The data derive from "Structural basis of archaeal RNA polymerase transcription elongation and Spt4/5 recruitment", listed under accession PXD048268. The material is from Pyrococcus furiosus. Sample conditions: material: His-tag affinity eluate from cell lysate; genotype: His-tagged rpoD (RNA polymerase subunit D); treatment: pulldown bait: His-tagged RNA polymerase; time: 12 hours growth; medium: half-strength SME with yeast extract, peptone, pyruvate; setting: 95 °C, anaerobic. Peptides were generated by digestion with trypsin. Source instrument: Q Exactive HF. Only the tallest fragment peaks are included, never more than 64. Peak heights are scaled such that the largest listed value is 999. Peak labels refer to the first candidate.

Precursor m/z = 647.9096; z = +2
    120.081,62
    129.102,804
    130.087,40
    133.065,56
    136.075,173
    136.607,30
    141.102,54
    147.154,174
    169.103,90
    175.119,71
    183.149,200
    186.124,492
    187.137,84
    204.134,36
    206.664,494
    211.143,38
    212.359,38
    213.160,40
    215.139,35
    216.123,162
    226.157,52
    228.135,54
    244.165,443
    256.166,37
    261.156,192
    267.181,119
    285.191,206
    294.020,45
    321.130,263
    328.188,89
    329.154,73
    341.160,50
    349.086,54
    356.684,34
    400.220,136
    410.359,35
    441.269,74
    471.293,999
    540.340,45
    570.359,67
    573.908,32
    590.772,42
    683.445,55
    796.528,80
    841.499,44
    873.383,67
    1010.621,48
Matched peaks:
204.134	y2 +GK
261.156	y3 +G
471.293	y5 +PI
570.359	y6 +V
683.445	y7 +L
796.528	y8 +L
1010.621	y10 +DV
186.124	b2 +GK
285.191	b3 +V
400.220	b4 +D
129.102	y1-H2O
130.087	y1-NH3
267.181	b3-H2O
228.135	internal IGG
328.188	internal DVL
441.269	internal DVLL
ID: GKVDVLLVPIGGK
Confidence in the match: high
Lower-ranked matches: n/a
Elemental formula: C60H107N15O16
Monoisotopic mass: 1293.8020 Da
Backbone bonds with an ion: 9 of 12
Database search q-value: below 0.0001
Protein match: UPF0173 protein PF0020 (PF0020, P81414)
Protein positions: 138-150
Measured neutral mass: 1293.805 Da